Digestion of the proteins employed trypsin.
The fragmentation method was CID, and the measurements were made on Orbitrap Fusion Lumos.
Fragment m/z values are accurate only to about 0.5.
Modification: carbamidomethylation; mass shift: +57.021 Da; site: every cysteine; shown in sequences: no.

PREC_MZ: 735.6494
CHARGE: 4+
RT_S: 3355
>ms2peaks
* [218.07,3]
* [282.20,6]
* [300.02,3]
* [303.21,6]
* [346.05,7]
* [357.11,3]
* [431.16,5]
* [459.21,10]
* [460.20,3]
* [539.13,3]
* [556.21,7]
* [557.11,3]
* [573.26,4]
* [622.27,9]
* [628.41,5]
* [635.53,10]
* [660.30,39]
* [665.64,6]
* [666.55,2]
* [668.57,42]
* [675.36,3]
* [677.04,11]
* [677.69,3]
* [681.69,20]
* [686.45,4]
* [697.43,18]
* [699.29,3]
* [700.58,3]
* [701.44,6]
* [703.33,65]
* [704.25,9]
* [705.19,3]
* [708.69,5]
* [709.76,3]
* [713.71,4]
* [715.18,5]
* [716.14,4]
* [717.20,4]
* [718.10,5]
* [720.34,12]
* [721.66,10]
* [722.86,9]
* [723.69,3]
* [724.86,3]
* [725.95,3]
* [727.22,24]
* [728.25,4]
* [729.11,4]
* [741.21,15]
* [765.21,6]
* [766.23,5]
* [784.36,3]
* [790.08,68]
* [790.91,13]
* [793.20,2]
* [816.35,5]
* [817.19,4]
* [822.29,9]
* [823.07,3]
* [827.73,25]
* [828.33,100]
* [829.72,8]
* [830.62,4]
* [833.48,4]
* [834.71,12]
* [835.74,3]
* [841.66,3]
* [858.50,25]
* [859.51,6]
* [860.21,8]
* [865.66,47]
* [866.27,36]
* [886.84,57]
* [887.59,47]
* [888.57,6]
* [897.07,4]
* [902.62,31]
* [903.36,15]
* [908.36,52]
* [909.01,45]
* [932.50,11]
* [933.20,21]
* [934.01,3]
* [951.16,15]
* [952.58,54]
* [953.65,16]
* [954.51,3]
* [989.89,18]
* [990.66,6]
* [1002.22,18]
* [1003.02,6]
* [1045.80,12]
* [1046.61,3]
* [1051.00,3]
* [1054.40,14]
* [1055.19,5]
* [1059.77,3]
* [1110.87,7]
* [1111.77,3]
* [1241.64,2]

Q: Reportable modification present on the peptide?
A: No reportable modification.

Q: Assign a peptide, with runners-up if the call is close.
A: GCQLNFIENPVSQVEILKNKPLSVGR
Estimated confidence: secure

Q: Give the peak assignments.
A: 218.07 [b2], 346.05 [b3], 459.21 [b4], 460.20 [b4 iso1], 573.26 [b5], 622.27 [y17^3+], 628.41 [y6], 660.30 [y18^3+], 703.33 [y19^3+ or b6-NH3], 720.34 [b6], 727.22 [y13^2+], 790.08 [y21^3+], 816.35 [b7-NH3], 833.48 [b7], 834.71 [y15^2+], 858.50 [b15^2+], 865.66 [y23^3+], 908.36 [y24^3+], 932.50 [y17^2+], 989.89 [y18^2+], 1054.40 [y19^2+], 1110.87 [y20^2+]

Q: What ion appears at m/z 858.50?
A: The ion observed at m/z 858.50 is b15^2+. It represents the first 15 residues (GCQLNFIENPVSQVE), charge 2+.